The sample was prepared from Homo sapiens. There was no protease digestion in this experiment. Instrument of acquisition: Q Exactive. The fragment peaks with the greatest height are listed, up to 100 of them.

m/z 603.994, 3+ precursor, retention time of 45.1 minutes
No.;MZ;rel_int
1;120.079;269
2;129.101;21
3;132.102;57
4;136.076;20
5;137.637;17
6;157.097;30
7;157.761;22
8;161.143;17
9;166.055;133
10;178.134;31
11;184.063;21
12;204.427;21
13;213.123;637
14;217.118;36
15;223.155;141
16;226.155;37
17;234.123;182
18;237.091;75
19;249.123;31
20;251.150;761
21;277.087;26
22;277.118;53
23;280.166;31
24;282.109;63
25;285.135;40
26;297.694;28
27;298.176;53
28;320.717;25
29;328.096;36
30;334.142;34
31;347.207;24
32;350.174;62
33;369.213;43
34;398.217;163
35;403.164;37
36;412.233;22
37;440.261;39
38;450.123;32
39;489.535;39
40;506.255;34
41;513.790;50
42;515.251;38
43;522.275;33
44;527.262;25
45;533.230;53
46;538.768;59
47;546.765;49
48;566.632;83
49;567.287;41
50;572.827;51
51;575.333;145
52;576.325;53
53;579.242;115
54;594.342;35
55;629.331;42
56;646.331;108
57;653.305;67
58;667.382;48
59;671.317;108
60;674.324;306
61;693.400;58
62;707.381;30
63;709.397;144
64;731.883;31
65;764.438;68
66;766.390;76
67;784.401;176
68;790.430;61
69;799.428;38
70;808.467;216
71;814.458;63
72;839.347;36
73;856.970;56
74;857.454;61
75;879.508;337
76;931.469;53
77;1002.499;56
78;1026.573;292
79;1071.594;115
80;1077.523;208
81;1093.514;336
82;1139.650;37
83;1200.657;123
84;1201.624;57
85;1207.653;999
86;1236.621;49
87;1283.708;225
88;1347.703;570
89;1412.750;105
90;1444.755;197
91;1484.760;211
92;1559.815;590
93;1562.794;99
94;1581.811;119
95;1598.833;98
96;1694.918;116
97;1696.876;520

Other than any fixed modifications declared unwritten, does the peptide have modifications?
The answer is no.

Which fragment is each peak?
213.12 [y2], 297.69 [y5²⁺], 709.40 [y6], 808.47 [y7], 879.51 [y8], 440.26 [y8²⁺], 1026.57 [y9], 513.79 [y9²⁺], 1139.65 [y10], 1283.71 [y12], 1412.75 [y13], 1559.82 [y14], 1696.88 [y15], 251.15 [b2], 398.22 [b3], 527.26 [b4], 671.32 [b6], 784.40 [b7], 931.47 [b8], 1002.50 [b9], 799.43 [b14²⁺], 1694.92 [b15], 653.31 [b6-H2O], 766.39 [b7-H2O], 790.43 [b14-H2O²⁺], 223.16 [a2], 226.16 [internal PK], 249.12 [internal FE-CO], 277.12 [internal FE], 285.14 [internal HF], 334.14 [internal FEG], 120.08 [Imm-F]

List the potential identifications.
LHFEGSLFAVDRPKPP [very high, 99%]

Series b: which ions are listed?
b2, b3, b4, b6, b7, b8, b9, b14 and b15.

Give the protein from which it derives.
Natural cytotoxicity triggering receptor 1 (NCR1, O76036), residues 60 to 75.

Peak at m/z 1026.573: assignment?
The identity of the m/z 1026.573 peak is y9: the last 9 residues (FAVDRPKPP), charge 1+.